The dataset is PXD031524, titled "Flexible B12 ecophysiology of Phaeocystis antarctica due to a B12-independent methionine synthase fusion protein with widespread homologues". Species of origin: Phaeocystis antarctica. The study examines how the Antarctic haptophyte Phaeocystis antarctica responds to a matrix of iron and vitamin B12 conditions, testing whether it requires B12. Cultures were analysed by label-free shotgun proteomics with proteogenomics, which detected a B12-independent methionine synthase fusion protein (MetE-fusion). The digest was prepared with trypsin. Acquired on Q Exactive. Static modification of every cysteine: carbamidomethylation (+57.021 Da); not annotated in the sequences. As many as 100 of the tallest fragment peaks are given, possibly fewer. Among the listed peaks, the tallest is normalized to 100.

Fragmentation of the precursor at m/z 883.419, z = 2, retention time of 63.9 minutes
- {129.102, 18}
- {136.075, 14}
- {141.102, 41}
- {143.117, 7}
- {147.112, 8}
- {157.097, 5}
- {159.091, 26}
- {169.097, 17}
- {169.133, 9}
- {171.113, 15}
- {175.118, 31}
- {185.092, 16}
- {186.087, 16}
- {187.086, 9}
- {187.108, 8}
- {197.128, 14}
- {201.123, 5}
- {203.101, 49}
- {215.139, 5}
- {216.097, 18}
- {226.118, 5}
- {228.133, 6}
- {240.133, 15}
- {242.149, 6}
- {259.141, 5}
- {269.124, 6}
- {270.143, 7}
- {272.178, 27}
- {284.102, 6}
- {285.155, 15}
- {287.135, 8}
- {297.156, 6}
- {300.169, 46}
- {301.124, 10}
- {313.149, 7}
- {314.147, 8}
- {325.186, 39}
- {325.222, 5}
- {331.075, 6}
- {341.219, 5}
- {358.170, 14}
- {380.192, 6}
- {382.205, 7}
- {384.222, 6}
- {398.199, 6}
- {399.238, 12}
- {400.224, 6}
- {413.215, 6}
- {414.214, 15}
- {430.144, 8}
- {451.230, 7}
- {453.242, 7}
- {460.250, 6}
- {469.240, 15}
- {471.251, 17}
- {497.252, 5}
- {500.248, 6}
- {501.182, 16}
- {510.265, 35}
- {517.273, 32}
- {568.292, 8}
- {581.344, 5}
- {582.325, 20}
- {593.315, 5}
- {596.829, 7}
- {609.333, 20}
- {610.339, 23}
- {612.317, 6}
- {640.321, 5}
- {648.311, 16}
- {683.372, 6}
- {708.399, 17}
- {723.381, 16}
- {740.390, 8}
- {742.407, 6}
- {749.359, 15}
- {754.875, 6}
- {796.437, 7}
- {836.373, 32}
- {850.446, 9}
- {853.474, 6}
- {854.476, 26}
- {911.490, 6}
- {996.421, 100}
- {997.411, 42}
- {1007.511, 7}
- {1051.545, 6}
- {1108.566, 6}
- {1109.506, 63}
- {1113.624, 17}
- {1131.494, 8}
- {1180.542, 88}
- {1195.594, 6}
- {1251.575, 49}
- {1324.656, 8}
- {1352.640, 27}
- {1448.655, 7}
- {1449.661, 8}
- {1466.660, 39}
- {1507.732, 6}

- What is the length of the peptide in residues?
  Residues: 16.

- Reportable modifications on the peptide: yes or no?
  Modifications to report: none.

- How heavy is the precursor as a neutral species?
  The calculation (m/z − 1.00728) × 2 returns 1764.823 Da.

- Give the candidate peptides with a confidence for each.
  LWNTAAICSTMGPSTR (firm, 99%)

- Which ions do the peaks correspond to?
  [(157.097, "internal PS-CO"), (159.091, "immonium W"), (175.118, "y1"), (185.092, "internal PS"), (216.097, "internal NT"), (259.141, "y2-NH3"), (269.124, "internal NTA-H2O"), (272.178, "a2"), (287.135, "internal NTA"), (300.169, "b2"), (358.170, "internal NTAA"), (414.214, "b3"), (460.250, "y4"), (497.252, "b4-H2O"), (500.248, "y5-NH3"), (517.273, "y5"), (568.292, "b5-H2O"), (648.311, "y6"), (749.359, "y7"), (996.421, "y9"), (1109.506, "y10"), (1180.542, "y11"), (1251.575, "y12"), (1352.640, "y13"), (1448.655, "y14-H2O"), (1449.661, "y14-NH3"), (1466.660, "y14")]